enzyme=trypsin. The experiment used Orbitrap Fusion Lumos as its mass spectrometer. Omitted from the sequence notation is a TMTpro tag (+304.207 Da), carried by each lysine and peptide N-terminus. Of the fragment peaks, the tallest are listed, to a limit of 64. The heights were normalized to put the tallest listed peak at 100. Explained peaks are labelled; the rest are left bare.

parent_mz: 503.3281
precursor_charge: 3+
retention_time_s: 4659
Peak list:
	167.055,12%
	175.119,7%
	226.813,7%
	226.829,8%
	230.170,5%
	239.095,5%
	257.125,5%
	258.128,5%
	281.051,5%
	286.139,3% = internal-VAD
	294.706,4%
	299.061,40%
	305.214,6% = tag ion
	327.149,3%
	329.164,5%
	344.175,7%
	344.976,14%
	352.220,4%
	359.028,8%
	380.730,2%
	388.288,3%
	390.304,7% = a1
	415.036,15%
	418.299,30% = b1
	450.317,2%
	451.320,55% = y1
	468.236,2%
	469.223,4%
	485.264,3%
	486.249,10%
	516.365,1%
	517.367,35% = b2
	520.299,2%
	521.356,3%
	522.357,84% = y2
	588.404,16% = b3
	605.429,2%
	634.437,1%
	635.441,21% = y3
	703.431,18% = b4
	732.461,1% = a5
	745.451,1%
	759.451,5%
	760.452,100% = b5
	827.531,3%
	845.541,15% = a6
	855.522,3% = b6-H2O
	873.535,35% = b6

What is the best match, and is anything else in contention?
LVADGLLAK (0.99)

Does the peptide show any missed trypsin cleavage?
There are none.

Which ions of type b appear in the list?
b1, b2, b3, b4, b5 and b6.